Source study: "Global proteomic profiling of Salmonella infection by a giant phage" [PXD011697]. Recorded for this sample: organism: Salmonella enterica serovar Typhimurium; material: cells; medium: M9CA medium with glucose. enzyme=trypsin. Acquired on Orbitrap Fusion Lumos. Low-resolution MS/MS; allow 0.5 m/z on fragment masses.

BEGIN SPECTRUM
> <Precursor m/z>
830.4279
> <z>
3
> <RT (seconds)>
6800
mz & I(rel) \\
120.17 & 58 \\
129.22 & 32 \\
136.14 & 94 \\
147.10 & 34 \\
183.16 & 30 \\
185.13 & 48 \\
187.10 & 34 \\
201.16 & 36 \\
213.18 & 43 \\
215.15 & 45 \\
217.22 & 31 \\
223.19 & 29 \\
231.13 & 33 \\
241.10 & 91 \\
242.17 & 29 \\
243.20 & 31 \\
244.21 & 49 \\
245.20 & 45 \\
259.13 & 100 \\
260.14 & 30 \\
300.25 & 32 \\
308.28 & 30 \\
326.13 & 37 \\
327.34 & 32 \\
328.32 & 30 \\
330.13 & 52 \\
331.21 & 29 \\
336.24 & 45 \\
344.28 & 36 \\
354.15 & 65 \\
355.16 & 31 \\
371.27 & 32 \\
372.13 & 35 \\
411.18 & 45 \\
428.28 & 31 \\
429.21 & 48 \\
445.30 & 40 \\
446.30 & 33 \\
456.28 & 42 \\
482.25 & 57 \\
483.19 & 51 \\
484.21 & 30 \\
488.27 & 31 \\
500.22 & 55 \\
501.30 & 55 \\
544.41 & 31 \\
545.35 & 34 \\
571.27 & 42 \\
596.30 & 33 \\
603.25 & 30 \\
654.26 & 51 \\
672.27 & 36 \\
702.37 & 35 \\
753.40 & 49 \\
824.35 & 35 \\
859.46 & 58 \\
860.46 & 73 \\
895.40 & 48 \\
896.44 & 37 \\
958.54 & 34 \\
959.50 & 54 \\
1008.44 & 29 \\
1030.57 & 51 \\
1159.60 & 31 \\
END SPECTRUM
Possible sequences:
#1 GEQ(+0.98)IAATVSVKDAAGQPM(+15.99)KNVMVK 50%
#2 GEQ(+0.98)IAATVSVKDAAGQPMKNVM(+15.99)VK 35%
Same sequence; the site is what is uncertain.
Precursor neutral mass: 2488.262 Da
Annotated peaks (best match): 147.10 (y1); 187.10 (b2); 429.21 (b4); 500.22 (b5); 571.27 (b6)